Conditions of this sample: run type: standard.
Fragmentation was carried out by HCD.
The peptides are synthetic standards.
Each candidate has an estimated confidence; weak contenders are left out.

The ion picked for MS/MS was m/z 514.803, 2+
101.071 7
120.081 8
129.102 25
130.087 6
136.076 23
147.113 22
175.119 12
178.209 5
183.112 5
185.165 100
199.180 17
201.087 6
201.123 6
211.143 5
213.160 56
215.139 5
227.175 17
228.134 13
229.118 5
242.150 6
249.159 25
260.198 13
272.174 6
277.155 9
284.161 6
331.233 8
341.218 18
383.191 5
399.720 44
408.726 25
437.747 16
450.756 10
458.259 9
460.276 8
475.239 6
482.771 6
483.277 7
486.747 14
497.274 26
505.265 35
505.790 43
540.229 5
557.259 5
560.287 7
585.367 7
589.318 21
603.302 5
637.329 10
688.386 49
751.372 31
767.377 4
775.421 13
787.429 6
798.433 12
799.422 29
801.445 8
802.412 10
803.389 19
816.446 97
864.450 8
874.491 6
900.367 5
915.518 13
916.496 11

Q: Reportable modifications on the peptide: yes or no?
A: None to report.

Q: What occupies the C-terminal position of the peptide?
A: K, lysine.

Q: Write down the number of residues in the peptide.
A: Length: 9 residues.

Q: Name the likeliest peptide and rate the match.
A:
* LVQVEEAIK 0.99

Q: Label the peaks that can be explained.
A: 101.071 -> imm(Q) | 129.102 -> y_1-H2O | 130.087 -> y_1-NH3 | 147.113 -> y_1 | 185.165 -> a_2 | 201.087 -> int EA | 201.123 -> int VE-CO | 213.160 -> b_2 | 228.134 -> int VQ | 229.118 -> int VE | 260.198 -> y_2 | 331.233 -> y_3 | 341.218 -> b_3 | 399.720 -> y_7-H2O^2 | 408.726 -> y_7^2 | 458.259 -> y_8^2 | 460.276 -> y_4 | 589.318 -> y_5 | 688.386 -> y_6 | 798.433 -> y_7-H2O | 799.422 -> y_7-NH3 | 816.446 -> y_7 | 915.518 -> y_8

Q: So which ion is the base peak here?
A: The peak at m/z 185.165 comes from a_2, that is, the first 2 residues (LV), charge 1+, minus CO.

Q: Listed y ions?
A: y1, y2, y3, y4, y5, y6, y7 and y8.